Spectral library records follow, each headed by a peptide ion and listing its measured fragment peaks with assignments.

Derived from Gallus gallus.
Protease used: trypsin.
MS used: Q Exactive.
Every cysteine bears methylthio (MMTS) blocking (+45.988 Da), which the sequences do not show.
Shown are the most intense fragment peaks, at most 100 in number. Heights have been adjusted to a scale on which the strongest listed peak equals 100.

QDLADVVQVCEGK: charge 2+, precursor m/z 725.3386
187.077  100
1019.481  86
316.116  76
129.100  76
948.446  73
244.095  63 <b2>
482.173  59 <y4>
159.082  57
1188.541  53
204.133  52 <y2>
300.159  52
808.369  50 <y7>
1022.466  49 <y9>
185.143  47
175.119  46
226.087  45
340.149  44 <b3-17>
581.242  41 <y5>
228.130  40
357.178  39 <b3>
525.226  38 <b5-18>
1093.498  37 <y10>
709.300  34 <y6>
101.074  34
778.340  32
265.069  31
201.108  30
716.336  30 <p-18^2>
136.076  28
411.187  27 <b4-17>
907.441  27 <y8>
213.148  27
199.119  25
102.053  23
312.160  23
120.081  23
147.112  22 <y1>
624.283  22
110.072  22
526.208  22 <b5-17>
240.134  22
403.235  19
327.210  19
692.273  19 <y6-17>
1206.576  19 <y11>
130.075  18
921.482  18
181.061  16
171.117  15
1132.559  15
286.139  15 <internal ADV>
104.053  15
851.425  14 <b8-18>
333.177  14 <y3>
258.140  13
267.082  13
249.111  13
157.128  12
875.447  12
891.417  12
183.132  12
429.197  11
442.228  11 <internal DVVQ>
294.146  11
659.324  11
647.301  11
284.182  11
383.194  11
173.120  11
143.118  10
1167.609  10
1089.527  10
822.400  10
217.133  9
413.226  9
155.089  9
746.397  9
211.127  9
288.148  9
636.371  9
141.079  8
1321.598  8 <y12>
480.209  8
399.224  8 <internal LADV>
247.123  7
385.206  7 <internal ADVV>
833.396  7
353.194  7
219.149  6
298.118  6
512.270  6
304.123  6
261.123  6
878.432  6
272.149  6
365.179  6
371.231  6
122.009  6
415.180  5 <internal DLAD>
336.090  5
Confidence: high, 99%

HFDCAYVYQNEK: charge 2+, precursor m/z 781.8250
110.072  100 <H immonium>
407.229  66
136.076  58 <Y immonium>
147.114  37 <y1>
773.852  36
257.140  35 <a2>
285.135  32 <b2>
129.098  31
681.324  26 <y5>
1002.453  25
120.081  24 <F immonium>
199.167  21
159.084  20
175.114  19
227.147  19
1278.522  19 <y10>
882.328  18 <b7>
288.203  16
187.076  14
130.083  14
390.198  14 <y3>
261.116  14
157.116  14
1335.608  13
233.124  13
1276.521  13
488.163  12
292.135  12
431.179  12
963.441  11
279.102  11
201.117  10
620.193  10 <b5>
229.118  9
294.182  9
1207.526  9
654.309  9
501.232  9 <y4-17>
465.163  9
305.169  8
1101.521  8
943.438  8 <y7>
1425.580  8 <y11>
263.129  8
1045.400  8 <b8>
215.130  8
382.151  8 <b3-18>
1216.535  7
764.359  7
104.054  7
185.107  7
102.053  7
310.177  7
400.160  7 <b3>
755.260  7
1092.509  7
376.157  6
245.102  6
223.144  6
213.096  6
235.120  5
251.132  5
336.069  5 <internal DCA>
217.118  5
856.449  5
138.066  5
240.124  5
181.082  4
338.182  4
539.255  4
204.134  4
272.141  4
169.119  4
276.155  3 <y2>
171.112  3
183.130  3
143.101  3
Confidence: high, 99%